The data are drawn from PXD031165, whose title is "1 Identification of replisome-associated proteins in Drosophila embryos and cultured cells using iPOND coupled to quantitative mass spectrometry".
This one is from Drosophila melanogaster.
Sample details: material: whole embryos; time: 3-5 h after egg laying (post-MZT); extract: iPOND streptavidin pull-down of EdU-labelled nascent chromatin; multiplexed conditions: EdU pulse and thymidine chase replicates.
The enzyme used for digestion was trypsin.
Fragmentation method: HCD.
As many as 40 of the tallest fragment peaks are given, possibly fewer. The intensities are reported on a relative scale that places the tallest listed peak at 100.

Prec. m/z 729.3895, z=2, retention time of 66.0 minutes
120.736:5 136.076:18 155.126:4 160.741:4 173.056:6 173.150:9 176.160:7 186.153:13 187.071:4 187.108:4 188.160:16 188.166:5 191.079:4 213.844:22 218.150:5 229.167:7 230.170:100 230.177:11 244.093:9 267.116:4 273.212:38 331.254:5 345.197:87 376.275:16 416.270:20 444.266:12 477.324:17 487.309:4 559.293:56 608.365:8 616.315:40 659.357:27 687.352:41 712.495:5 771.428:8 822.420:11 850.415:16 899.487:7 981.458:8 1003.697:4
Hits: {"(tmt)-DVDGAYMTK(tmt)": "99%"}
Chemical formula: C58[13C]8H106N12[15N]2O20S
Explained intensity: 74%
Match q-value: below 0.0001
Labelled peaks: {"imm(Y)": 136.076, "internal DG": 173.056, "tag ion": 230.170, "internal DGA": 244.093, "b1": 345.197, "y1": 376.275, "a2": 416.270, "b2": 444.266, "y2": 477.324, "b3": 559.293, "y3": 608.365, "b4": 616.315, "a5": 659.357, "b5": 687.352, "y4": 771.428, "a6": 822.420, "b6": 850.415, "y6": 899.487, "b7": 981.458}